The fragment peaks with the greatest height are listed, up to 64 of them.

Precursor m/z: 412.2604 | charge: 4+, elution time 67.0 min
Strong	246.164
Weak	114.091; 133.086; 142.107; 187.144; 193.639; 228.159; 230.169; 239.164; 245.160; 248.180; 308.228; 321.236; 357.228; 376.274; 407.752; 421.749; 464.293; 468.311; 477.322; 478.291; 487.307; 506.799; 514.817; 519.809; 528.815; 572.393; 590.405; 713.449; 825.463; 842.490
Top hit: (+229.16)-RVLDELTLTK(+229.16)
Match probability: 99%
PTMs: a TMT 6/10/11-plex tag on the N-terminus and a TMT 6/10/11-plex tag on K10; Precursor mass error: -3.3 ppm; Backbone bonds with an ion: 7 of 9; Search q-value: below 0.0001; Protein's organism: Homo sapiens; Observed mass: 1645.012 Da; Order not fixed by the main ion series: V2-D4
Fragment ions: 193.639 b(1)^2, 230.169 tag ion, 239.164 y(2)^2, 357.228 b(4)^2, 376.274 y(1), 421.749 b(5)^2, 468.311 b(2)-NH3, 477.322 y(2), 478.291 b(6)^2, 519.809 b(7)-H2O^2, 528.815 b(7)^2, 572.393 y(3)-H2O, 590.405 y(3), 713.449 b(4), 825.463 b(5)-NH3, 842.490 b(5)

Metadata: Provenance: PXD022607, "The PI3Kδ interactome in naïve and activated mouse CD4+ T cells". The sample was taken from Mus musculus. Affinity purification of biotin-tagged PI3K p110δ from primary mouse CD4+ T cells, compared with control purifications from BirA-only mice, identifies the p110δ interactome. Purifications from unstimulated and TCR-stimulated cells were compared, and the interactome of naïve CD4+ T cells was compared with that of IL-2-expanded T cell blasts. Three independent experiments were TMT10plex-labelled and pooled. Digestion was done with trypsin. Instrument: Q Exactive Plus, HCD.